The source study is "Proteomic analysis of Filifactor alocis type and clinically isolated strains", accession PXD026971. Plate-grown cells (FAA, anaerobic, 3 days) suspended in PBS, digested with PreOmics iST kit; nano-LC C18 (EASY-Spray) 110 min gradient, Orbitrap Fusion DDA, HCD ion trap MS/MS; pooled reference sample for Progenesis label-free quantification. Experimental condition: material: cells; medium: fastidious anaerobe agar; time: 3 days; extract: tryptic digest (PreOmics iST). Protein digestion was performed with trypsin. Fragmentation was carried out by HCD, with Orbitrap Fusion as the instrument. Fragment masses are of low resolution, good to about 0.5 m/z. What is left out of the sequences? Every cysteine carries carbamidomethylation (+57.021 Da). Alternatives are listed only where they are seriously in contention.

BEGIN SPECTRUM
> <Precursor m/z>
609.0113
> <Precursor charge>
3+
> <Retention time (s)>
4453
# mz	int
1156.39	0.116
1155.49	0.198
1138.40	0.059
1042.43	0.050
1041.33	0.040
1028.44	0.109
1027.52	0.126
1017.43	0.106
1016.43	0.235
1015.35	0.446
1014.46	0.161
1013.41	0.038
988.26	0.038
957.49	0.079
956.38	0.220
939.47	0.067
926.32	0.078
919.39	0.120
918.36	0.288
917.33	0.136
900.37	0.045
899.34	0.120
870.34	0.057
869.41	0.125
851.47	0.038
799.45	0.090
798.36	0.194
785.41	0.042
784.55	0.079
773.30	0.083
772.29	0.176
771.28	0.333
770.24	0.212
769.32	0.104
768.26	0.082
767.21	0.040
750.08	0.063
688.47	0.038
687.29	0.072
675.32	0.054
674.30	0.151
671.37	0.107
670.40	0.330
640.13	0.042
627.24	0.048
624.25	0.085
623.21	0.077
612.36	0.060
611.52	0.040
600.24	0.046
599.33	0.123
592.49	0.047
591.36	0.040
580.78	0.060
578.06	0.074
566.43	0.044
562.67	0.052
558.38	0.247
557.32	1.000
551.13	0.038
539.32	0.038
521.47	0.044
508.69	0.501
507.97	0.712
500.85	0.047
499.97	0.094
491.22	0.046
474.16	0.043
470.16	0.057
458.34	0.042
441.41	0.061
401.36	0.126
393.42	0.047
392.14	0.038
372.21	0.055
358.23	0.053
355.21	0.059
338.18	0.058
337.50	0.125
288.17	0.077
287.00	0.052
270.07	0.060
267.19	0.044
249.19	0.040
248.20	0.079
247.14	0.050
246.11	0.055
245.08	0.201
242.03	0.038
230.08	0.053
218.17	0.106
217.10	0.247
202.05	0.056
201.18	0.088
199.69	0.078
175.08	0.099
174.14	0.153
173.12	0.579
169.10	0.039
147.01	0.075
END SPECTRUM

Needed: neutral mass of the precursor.
1824.012 Da, i.e. (m/z − 1.00728) × 3.

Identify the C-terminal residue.
Residue: arginine (R).

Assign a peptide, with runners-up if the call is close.
KLLDEAQAGDNIGVLLR - 99%

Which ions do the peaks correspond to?
y5 557.32 | y6 670.40 | y5 13C 558.38 | y9 956.38 | b11 or y11 1155.49 | b7 798.36 | y10 1027.52 | y3 401.36 | b8 869.41 | b5 599.33 | y8 899.34 | y6 13C 671.37 | b15++ 769.32 | y1 175.08 | b7 13C 799.45 | y3++ 201.18 | y9 13C 957.49 | y2 288.17 | b3 355.21 | b3-NH3 338.18 | b8 13C 870.34 | b5 13C 600.24 | y8 13C 900.37 | b2 242.03 | y5-H2O 539.32

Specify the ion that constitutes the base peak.
The annotation at m/z 557.32 is y5, which stands for the last 5 residues (GVLLR), charge 1+.